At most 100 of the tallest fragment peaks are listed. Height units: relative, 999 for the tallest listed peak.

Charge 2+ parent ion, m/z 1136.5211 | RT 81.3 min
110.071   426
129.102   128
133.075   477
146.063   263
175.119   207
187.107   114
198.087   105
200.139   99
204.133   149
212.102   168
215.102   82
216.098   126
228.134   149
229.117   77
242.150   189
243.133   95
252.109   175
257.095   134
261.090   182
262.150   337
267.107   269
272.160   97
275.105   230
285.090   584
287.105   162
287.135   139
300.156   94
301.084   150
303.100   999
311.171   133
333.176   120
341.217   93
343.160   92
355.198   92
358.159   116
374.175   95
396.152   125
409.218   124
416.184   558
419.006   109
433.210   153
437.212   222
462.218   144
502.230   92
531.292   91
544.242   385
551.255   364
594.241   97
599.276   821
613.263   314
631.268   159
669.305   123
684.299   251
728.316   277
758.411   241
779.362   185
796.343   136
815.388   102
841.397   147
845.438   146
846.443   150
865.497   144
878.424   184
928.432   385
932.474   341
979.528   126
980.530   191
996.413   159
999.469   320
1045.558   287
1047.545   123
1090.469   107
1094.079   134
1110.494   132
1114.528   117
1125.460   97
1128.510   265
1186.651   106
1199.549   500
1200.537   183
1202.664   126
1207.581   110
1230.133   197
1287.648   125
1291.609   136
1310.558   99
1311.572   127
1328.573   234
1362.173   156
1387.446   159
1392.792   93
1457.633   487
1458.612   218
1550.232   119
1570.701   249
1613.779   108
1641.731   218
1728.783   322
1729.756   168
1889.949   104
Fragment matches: y2 = 204.133 | y3 = 333.176 | y4 = 462.218 | y5 = 599.276 | y6 = 728.316 | y7 = 841.397 | y8 = 928.432 | y9 = 999.469 | y10 = 1128.510 | y11 = 1199.549 | y13 = 1457.633 | y14 = 1570.701 | y16 = 1728.783 | b2 = 303.100 | b3 = 416.184 | b4 = 544.242 | b5 = 631.268 | b7 = 815.388 | y1-H2O = 129.102 | y2-NH3 = 187.107 | y10-H2O = 1110.494 | y12-NH3 = 1311.572 | b2-H2O = 285.090 | b5-H2O = 613.263 | b6-H2O = 684.299 | a1 = 146.063 | a2 = 275.105 | internal-QS-H2O = 198.087 | internal-QS = 216.098 | internal-LQ = 242.150 | internal-EL = 243.133 | internal-EH = 267.107 | internal-SAL = 272.160 | internal-QSA = 287.135 | internal-EHE = 396.152 | Imm-H = 110.071
Peptide: (+42.01)-MELQSALEEAEASLEHEEGK [high, 99%]
Molecular formula: C94H150N24O39S | Mass error: +2.8 ppm | Cleavages seen: 16 of 19 | Protein match: Myosin-7 (MYH7, P12883) | Stretches of unproven order: M1-E2, G19-K20

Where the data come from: The sample is from Homo sapiens. Recorded for this sample: clinical group: histologically normal; time: adult; material: heart; extract: SDS-PAGE gel protein fractionation; method: gel fractionation, LTQ Orbitrap Elite; fraction: 05. The peptides come from proteins digested with trypsin. Fragmentation used: HCD.